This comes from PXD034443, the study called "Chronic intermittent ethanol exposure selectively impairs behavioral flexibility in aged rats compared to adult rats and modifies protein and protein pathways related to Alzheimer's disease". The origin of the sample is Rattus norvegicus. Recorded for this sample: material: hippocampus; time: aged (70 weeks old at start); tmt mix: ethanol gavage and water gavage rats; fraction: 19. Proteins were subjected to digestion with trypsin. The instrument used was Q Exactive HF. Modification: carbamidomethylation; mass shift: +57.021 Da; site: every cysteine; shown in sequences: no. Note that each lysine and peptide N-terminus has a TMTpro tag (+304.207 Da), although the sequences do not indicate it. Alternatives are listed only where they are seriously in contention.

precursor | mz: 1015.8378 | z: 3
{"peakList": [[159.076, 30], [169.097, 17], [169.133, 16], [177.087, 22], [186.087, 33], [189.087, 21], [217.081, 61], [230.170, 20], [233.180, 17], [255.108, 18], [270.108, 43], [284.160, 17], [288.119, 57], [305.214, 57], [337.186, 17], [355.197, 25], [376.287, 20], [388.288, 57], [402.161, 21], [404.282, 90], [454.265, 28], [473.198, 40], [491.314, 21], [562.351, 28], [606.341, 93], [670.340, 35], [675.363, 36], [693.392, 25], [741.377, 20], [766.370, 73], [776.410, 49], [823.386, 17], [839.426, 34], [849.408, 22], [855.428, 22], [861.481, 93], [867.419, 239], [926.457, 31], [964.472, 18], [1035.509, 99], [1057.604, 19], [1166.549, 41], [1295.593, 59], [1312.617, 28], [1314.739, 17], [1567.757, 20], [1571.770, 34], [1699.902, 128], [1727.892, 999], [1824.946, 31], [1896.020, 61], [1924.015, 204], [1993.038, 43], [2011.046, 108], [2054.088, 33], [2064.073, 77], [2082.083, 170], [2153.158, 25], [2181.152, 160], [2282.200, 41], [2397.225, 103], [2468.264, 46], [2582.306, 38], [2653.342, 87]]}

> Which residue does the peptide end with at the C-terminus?
The residue is serine (S).

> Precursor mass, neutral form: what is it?
M = (m/z − 1.00728) × 3 = 3044.492 Da.

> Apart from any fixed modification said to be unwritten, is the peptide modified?
Nope.

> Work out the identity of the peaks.
- b10, 1727.892
- b5, 867.419
- b12, 1924.015
- b14, 2082.083
- b15, 2181.152
- a10, 1699.902
- b13, 2011.046
- b17, 2397.225
- b7, 1035.509
- int(PAMEK), 861.481
- b3, 606.341
- b1, 404.282
- b20, 2653.342
- b14-H2O, 2064.073
- b4, 766.370
- int(TD), 217.081
- a12, 1896.020
- b9, 1295.593
- intact tag, 305.214
- y3-H2O, 288.119
- b18, 2468.264
- b13-H2O, 1993.038
- b8, 1166.549
- b16, 2282.200
- b19, 2582.306
- a5, 839.426
- int(AN), 186.087
- a14, 2054.088
- b11, 1824.946
- y2-H2O, 159.076
- y23-H2O++, 1312.617
- int(EK), 562.351
- int(PVSAV), 454.265
- int(MEK), 693.392
- a15, 2153.158
- int(PVSA), 355.197
- b5-H2O, 849.408
- y2, 177.087
- int(TDAN), 402.161
- int(TD-CO), 189.087
- b2, 491.314
- a1, 376.287
- b6, 964.472
- int(PA), 169.097
- int(PVS), 284.160

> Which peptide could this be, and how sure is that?
1) VSDCTPAMEKPVSAVTDANASEAS 99%

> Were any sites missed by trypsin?
None were missed.

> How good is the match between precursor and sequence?
The deviation from the calculated m/z of 1015.8382 is -0.4 ppm.